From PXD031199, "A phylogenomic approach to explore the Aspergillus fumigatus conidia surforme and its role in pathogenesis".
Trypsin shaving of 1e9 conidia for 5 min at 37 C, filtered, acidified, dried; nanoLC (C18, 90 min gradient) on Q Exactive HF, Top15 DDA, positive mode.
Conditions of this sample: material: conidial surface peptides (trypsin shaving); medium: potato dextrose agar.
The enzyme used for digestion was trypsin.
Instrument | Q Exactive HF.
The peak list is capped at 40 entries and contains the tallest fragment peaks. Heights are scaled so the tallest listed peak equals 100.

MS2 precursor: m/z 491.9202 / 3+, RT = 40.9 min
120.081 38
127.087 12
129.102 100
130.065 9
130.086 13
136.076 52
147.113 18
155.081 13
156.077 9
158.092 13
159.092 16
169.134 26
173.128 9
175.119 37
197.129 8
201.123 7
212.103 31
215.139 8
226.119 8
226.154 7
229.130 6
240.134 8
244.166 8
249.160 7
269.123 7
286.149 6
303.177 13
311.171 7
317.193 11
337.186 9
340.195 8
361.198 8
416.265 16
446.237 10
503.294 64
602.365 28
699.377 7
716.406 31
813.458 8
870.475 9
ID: (pyro)-QKEFRENLEAAR [0.90]
Modified residues: cyclisation to pyroglutamate on the N-terminus
Formula: C63H100N20O21
Share of listed intensity explained: 19%
Cleavages seen: 5 of 11
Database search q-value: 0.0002
Observed mass: 1472.739 Da
What each peak is: {"y1": 175.119, "y3": 317.193, "y4": 446.237, "y6++": 337.186, "b2": 240.134, "y1-NH3": 158.092, "y2-NH3": 229.130, "immonium F": 120.081}
Probable second peptide in the scan: LGPNVSIGAR, 2+, precursor 492.29. Ions: y3 303.177, y4 416.265, y5 503.294, y6 602.365, y7 716.406, y8 813.458, y9 870.475